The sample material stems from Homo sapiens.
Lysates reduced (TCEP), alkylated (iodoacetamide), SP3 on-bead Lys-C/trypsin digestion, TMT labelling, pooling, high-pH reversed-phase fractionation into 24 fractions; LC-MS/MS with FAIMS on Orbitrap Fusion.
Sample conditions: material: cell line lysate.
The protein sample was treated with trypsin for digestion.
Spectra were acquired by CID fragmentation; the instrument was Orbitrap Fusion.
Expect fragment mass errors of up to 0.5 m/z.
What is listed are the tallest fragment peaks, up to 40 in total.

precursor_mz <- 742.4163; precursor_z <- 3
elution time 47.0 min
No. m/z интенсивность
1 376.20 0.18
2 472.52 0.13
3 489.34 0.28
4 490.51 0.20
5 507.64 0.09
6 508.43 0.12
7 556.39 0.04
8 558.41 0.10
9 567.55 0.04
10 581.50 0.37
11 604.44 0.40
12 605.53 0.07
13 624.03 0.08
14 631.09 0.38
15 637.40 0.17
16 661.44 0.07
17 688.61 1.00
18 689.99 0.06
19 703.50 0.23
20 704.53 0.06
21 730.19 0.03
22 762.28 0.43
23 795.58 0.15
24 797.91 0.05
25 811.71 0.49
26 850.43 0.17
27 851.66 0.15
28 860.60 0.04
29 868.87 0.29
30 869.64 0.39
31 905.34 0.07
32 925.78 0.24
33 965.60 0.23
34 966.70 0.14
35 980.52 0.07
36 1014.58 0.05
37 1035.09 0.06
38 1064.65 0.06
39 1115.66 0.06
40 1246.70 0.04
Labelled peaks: y1 +K(tmt) (376.20), y2 +I (489.34), y3 +D (604.44), y4 +V (703.50), y5 +F (850.43), y6 +D (965.60), y7 +V (1064.65), b8²⁺ (472.52), b9 +A (1014.58), b9²⁺ (507.64), b10²⁺ +F (581.50), b11²⁺ +V (631.09), b12²⁺ +D (688.61), b13²⁺ +F (762.28), b14²⁺ +V (811.71), b15²⁺ +D (868.87), b16²⁺ +I (925.78), y3+i (605.53), y4+i (704.53), y6+i (966.70)
Call: (tmt)-RGSEGGVAAFVDFVDIK(tmt)
Confidence: almost certain, 99%
Mods: a TMT 6/10/11-plex tag on the N-terminus and a TMT 6/10/11-plex tag on K17
Chemical formula: C95[13C]8H163N23[15N]2O29
Precursor mass error: +0.6 ppm
Matched intensity: 73%
From protein: Msx2-interacting protein (SPEN, Q96T58)